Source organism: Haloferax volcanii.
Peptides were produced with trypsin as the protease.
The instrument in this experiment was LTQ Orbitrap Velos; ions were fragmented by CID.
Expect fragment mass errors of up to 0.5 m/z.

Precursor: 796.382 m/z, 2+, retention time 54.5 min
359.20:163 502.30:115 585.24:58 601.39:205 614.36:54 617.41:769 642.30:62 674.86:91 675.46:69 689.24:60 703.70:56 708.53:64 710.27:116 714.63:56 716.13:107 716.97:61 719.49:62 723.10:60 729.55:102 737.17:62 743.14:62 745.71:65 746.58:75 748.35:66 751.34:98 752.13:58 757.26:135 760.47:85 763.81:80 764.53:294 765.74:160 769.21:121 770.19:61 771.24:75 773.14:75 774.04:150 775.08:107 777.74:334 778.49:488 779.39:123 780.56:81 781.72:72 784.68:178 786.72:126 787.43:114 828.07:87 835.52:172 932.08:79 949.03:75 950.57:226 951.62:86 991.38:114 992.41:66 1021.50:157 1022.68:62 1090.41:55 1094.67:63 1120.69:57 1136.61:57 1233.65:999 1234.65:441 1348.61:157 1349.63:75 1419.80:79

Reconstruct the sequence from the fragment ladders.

Precursor (2+) at m/z 796.382: neutral mass 1590.749 Da.

y ions read from the C-terminal end; the starting point is water plus a proton (19.018):
y? 502.30: +483.28 = a gap (residues unknown)
y? 601.39: +99.09 = V
y? 764.53: +163.14 = Y
y? 835.52: +70.99 = A
y? 950.57: +115.05 = D
y? 1021.50: +70.93 = A
y? 1136.61: +115.11 = D
y? 1233.65: +97.04 = P
y? 1348.61: +114.96 = D
y? 1419.80: +71.19 = A
What remains between the final y ion and the whole peptide (MH+)? 171.96 = a mass that would fit A + T, or D + G

b series from the N-terminal end, starting value H+ (1.007):
b? 359.20: +358.19 = a gap (residues unknown)
b? 642.30: +283.10 = a mass that would fit P + W
b? 757.26: +114.96 = D
b? 991.38: +234.12 = a gap (residues unknown)
b? 1090.41: +99.03 = V
Remainder from the last b ion to MH+ minus water: 483.34 = a gap (residues unknown)

So far the sequence reads [gap 171.96]ADPDADAYV[gap 483.28], with masses in place of the unread parts.

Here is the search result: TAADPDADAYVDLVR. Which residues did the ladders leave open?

Gap 171.96 -> TA (172.085)
Gap 483.28 -> DLVR (483.281)
Its calculated mass is 1590.753 Da, and the precursor gives 1590.749.

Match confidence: high
Interpreted peaks: 502.30: y4; 601.39: y5; 764.53: y6; 835.52: y7; 950.57: y8; 1021.50: y9; 1136.61: y10; 1233.65: y11; 617.41: y11(2+); 1348.61: y12; 674.86: y12(2+); 1419.80: y13; 710.27: y13(2+); 359.20: b4; 642.30: b7; 757.26: b8; 991.38: b10; 1090.41: b11; 614.36: a7; 787.43: precursor-H2O(2+); 951.62: y8 13C; 992.41: b10 13C; 1022.68: y9 13C; 1234.65: y11 13C; 1349.63: y12 13C